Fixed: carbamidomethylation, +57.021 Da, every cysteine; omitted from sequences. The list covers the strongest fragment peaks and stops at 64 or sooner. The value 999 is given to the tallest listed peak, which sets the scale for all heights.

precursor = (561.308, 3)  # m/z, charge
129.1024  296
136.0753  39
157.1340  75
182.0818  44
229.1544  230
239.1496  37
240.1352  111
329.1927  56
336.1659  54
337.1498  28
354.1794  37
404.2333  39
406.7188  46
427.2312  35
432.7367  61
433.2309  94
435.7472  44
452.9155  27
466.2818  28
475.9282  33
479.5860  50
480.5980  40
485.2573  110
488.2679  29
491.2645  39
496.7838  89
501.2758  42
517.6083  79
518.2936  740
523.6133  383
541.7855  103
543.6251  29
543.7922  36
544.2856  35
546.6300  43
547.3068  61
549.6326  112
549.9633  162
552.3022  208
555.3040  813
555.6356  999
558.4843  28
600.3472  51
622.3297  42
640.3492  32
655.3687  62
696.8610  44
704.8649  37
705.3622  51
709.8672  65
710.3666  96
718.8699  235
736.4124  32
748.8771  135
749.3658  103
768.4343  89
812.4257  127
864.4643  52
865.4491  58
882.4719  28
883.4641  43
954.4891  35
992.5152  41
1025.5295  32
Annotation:
y2: 229.1544
int. AAP: 240.1352
b5++: 329.1927
y7++: 406.7188
b8-NH3++: 427.2312
y8-H2O++: 433.2309
b8++: 435.7472
b4: 501.2758
y14+++: 518.2936
b10++: 541.7855
precursor-H2O+++: 555.3040
precursor-NH3+++: 555.6356
y5: 600.3472
b5-NH3: 640.3492
y12++: 655.3687
b13-NH3++: 718.8699
y14-NH3++: 768.4343
y7: 812.4257
y8-H2O: 865.4491
y8: 883.4641
y9: 954.4891
y10: 1025.5295
Call: ESRKRAAAPDRTNPL 99%
Modifications: none
Intensity explained: 57%
Organism: Homo sapiens
Measured neutral mass: 1680.902 Da
Stretches of unproven order: S2-R3, P9-D10, R11-N13, P14-L15

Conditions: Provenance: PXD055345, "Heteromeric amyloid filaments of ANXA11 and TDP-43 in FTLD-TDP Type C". The sample under study is from Homo sapiens. Sample conditions: material: prefrontal cortex, sarkosyl-insoluble filament extract; clinical group: FTLD-TDP type C; extract: sarkosyl-insoluble, chymotrypsin digest; fraction: 4. Proteins were subjected to digestion with chymotrypsin. The measurements used Q Exactive Plus as the mass spectrometer and HCD for fragmentation.